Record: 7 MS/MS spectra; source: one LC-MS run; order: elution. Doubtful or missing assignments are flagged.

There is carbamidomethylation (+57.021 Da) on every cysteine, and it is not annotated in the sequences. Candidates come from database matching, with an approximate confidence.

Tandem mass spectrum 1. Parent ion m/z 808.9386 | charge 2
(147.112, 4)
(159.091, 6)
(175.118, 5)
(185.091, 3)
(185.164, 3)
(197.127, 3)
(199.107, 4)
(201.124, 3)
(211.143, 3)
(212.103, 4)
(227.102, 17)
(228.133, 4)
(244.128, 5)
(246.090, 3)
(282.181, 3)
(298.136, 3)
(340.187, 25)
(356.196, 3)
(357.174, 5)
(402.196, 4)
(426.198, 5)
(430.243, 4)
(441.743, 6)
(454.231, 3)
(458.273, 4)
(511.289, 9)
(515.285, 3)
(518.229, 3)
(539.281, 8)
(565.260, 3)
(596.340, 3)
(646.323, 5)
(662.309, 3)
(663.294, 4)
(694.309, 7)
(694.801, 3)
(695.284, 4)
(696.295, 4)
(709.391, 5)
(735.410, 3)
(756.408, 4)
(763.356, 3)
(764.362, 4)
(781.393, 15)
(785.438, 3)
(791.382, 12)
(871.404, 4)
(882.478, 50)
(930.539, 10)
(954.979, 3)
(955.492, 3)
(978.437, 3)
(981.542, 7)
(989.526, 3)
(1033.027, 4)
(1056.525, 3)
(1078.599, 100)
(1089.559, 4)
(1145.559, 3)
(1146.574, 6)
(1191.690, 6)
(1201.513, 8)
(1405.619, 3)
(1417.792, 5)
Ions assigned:
* 175.12 = y1 +R
* 785.44 = y9
* 882.48 = y10 +P
* 441.74 = y10²⁺
* 981.54 = y11 +V
* 1078.60 = y12 +P
* 1191.69 = y13 +L
* 596.34 = y13²⁺
* 1417.79 = y15 +PE
* 709.39 = y15²⁺
* 426.20 = b5
* 539.28 = b6 +L
* 735.41 = b8 +PV
* 511.29 = a6
* 197.13 = internal PV
* 199.11 = internal PT
* 211.14 = internal LP
* 212.10 = internal GGP
* 227.10 = internal PE
* 228.13 = internal AVG
* 340.19 = internal PEL
Candidate: GAAPELPVPTGGPAVGAR
Est. probability: 90%
Mods: none
Intensity explained: 59%
Specificity: one end was not made by the enzyme
Order not fixed by the main ion series: G1-A3, P4-E5, T10-A17

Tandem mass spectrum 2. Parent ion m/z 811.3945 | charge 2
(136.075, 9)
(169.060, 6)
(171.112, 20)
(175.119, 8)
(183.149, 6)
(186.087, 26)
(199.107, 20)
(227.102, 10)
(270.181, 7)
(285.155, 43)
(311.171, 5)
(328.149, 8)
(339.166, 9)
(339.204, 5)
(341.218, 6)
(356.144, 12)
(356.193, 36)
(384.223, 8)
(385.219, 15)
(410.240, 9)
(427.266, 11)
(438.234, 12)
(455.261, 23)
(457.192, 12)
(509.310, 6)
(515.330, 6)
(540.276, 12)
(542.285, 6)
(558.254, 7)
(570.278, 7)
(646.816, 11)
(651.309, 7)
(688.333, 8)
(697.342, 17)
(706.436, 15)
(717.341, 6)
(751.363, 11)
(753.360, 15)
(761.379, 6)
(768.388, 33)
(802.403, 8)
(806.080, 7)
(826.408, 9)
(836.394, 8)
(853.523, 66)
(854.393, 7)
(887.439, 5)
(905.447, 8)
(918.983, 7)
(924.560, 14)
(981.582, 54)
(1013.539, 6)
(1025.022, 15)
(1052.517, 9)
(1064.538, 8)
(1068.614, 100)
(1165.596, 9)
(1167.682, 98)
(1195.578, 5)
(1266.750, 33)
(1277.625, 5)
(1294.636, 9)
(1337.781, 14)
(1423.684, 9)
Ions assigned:
* 558.25 = y6
* 768.39 = y8 +PL
* 905.45 = y9 +H
* 1052.52 = y10 +F
* 1165.60 = y11 +L
* 1294.64 = y12 +E
* 1423.68 = y13 +E
* 199.11 = b2 +TP
* 328.15 = b3 +E
* 457.19 = b4 +E
* 570.28 = b5 +L
* 717.34 = b6 +F
* 854.39 = b7 +H
* 1064.54 = b9 +PL
* 751.36 = y8-NH3
* 887.44 = y9-H2O
* 1277.63 = y12-NH3
* 836.39 = b7-H2O
* 171.11 = a2
* 826.41 = a7
* 339.17 = internal LGAD[Dehydrated]
* 339.20 = internal PLGA
* 356.14 = internal PEE
* 753.36 = internal PEELFH
Candidate: TPEELFHPLGAD[Dehydrated]SQV
Est. probability: 65%
Runners-up: TPEELFHPLGADS[Dehydrated]QV 15%; something unlisted 20%

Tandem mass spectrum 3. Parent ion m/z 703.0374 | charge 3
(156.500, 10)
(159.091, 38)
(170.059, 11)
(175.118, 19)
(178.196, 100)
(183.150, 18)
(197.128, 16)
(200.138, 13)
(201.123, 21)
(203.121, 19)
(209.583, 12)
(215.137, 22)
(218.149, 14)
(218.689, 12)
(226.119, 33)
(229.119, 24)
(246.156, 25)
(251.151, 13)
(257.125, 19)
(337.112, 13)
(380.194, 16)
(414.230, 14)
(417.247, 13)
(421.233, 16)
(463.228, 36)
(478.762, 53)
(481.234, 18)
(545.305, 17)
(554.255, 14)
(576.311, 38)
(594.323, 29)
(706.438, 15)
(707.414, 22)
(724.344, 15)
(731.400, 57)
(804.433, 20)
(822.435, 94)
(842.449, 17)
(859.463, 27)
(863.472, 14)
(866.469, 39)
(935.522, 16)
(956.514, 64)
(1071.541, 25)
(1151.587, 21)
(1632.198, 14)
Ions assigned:
* 218.15 = y2 +AK
* 417.25 = y4 +QA
* 545.31 = y5 +Q
* 731.40 = y7 +SV
* 859.46 = y8 +Q
* 956.51 = y9 +P
* 478.76 = y9²⁺
* 1071.54 = y10 +D
* 251.15 = b2 +LH
* 380.19 = b3 +T[Formyl]
* 481.23 = b4 +T
* 594.32 = b5 +L
* 707.41 = b6 +L
* 822.44 = b7 +D
* 935.52 = b8 +I
* 1151.59 = b10 +TD
* 576.31 = b10²⁺
* 200.14 = y2-H2O
* 201.12 = y2-NH3
* 842.45 = y8-NH3
* 421.23 = y8-H2O²⁺
* 463.23 = b4-H2O
* 804.43 = b7-H2O
* 197.13 = internal TL-H2O
* 215.14 = internal TL
* 226.12 = internal PQ
* 229.12 = internal LD
* 257.13 = internal QQ
Candidate: LHT[Formyl]TLLDITDPQSVQQAAK
Est. probability: 55%
Runners-up: [Formyl]-LHTTLLDITDPQSVQQAAK 25%; LHTT[Formyl]LLDITDPQSVQQAAK 5%

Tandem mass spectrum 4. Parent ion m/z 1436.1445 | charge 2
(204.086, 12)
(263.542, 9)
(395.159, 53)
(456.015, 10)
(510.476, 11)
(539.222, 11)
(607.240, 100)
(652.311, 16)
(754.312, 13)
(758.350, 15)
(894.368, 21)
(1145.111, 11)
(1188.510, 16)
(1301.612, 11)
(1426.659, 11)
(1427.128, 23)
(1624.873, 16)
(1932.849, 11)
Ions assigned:
* 758.35 = y6
* 1188.51 = y10
* 1301.61 = y11 +I
* 1932.85 = y16
* 539.22 = b5
* 652.31 = b6 +L
* 1426.66 = precursor-H2O²⁺
* 1427.13 = precursor-NH3²⁺
Candidate: HGNTELTGQEELMEISEVDEGFYSR picked at isotope +1
Est. probability: 90%
Mods: none
Intensity explained: 31%
Order not fixed by the main ion series: H1-E5, T7-Q9, E10-E14, S16-D19, E20-R25

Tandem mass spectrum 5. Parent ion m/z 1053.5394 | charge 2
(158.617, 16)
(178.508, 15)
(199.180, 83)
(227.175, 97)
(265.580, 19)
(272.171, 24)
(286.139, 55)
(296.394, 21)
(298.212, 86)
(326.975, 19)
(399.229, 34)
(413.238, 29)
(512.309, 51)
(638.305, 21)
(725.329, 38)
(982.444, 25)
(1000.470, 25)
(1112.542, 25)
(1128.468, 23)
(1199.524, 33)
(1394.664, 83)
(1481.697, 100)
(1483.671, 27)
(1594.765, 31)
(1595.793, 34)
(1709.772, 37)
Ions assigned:
* 638.31 = y5
* 725.33 = y6 +S
* 982.44 = y9 +TGV
* 1394.66 = y13
* 1481.70 = y14 +S
* 1594.77 = y15 +I
* 1709.77 = y16 +D
* 227.18 = b2 +LI
* 298.21 = b3 +A
* 512.31 = b5 +VD
* 199.18 = a2
* 286.14 = internal AVD
Candidate: LIAVDISPVESTGVSHFATY
Est. probability: 90%
Mods: none
Intensity explained: 67%
Specificity: one end was not made by the enzyme
Order not fixed by the main ion series: P8-S11, T12-V14, H16-Y20

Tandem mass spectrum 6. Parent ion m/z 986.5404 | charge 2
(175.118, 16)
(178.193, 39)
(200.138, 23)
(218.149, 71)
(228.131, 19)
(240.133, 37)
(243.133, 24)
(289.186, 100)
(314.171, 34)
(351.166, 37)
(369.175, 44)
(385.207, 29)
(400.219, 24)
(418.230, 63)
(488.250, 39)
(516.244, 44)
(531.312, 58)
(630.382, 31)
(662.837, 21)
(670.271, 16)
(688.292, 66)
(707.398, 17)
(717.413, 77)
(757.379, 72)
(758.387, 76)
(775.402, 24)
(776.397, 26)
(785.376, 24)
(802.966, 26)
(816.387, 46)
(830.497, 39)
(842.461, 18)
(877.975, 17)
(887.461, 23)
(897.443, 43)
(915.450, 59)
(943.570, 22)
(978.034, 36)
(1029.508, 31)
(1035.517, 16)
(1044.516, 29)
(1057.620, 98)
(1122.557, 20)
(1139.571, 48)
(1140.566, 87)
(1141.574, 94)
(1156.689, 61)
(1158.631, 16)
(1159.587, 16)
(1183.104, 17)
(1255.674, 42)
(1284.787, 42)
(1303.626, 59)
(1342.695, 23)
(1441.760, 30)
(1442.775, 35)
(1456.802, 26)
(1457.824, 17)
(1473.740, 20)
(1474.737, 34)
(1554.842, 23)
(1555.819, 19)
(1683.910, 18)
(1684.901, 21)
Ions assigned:
* 218.15 = y2 +AK
* 289.19 = y3 +A
* 418.23 = y4 +E
* 531.31 = y5 +L
* 630.38 = y6 +V
* 717.41 = y7 +S
* 830.50 = y8 +L
* 943.57 = y9 +L
* 1057.62 = y10 +N
* 1156.69 = y11 +V
* 1284.79 = y12 +K
* 240.13 = b2 +[Glu->pyro-Glu]-EK
* 369.18 = b3 +E
* 516.24 = b4 +F
* 688.29 = b6 +GD
* 816.39 = b7 +K
* 915.45 = b8 +V
* 1029.51 = b9 +N
* 1255.67 = b11 +LL
* 1342.70 = b12 +S
* 1441.76 = b13 +V
* 1554.84 = b14 +L
* 1683.91 = b15 +E
* 877.98 = b16²⁺ +A
* 200.14 = y2-H2O
* 400.22 = y4-H2O
* 351.17 = b3-H2O
* 897.44 = b8-H2O
* 488.25 = a4
* 887.46 = a8
* 978.03 = precursor-NH3²⁺
* 243.13 = internal LE
* 314.17 = internal LEA
* 385.21 = internal LEAA
* 1442.78 = b13+i
* 1684.90 = b15+i
Candidate: [Glu->pyro-Glu]-EKEFGDKVNLLSVLEAAK
Est. probability: 70%
Runners-up: something unlisted 30%

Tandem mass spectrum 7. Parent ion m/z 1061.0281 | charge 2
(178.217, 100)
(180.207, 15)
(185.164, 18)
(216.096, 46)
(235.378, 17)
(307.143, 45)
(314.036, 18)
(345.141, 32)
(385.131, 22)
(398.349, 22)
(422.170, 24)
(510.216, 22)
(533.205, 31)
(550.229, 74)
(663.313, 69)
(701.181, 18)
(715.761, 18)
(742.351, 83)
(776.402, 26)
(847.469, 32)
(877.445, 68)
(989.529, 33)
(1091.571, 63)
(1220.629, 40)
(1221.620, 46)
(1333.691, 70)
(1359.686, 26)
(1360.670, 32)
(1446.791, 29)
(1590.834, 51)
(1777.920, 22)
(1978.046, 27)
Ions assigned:
* 307.14 = y2 +CK
* 422.17 = y3 +D
* 550.23 = y4 +Q
* 663.31 = y5 +I
* 776.40 = y6 +L
* 877.45 = y7 +T
* 1091.57 = y9 +TI
* 1220.63 = y10 +E
* 1333.69 = y11 +L
* 1446.79 = y12 +I
* 1590.83 = y14 +GS
* 216.10 = b2 +SQ
* 345.14 = b3 +E
* 533.21 = y4-NH3
* 385.13 = b4-NH3
Candidate: SQEGQGSILETITLIQDCK picked at isotope +1
Est. probability: 99%
Mods: only the fixed ones
Intensity explained: 56%
Order not fixed by the main ion series: S1-Q2, G4-Q5, G6-S7, T11-I12, C18-K19

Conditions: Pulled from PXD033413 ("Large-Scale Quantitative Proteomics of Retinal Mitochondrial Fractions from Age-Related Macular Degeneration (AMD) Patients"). The biological source of the sample is Homo sapiens. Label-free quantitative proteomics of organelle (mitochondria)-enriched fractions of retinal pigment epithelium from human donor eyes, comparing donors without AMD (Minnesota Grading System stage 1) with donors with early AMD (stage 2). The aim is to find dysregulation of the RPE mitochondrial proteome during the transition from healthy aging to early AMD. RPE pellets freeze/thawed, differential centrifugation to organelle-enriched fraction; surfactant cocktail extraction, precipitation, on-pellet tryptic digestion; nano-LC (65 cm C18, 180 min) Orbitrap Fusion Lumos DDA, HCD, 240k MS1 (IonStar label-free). Sample details: material: retinal pigment epithelium, organelle-enriched fraction; clinical group: early AMD (Minnesota Grading System stage 2). The sample was digested using trypsin. Mass spectrometer: Orbitrap Fusion Lumos.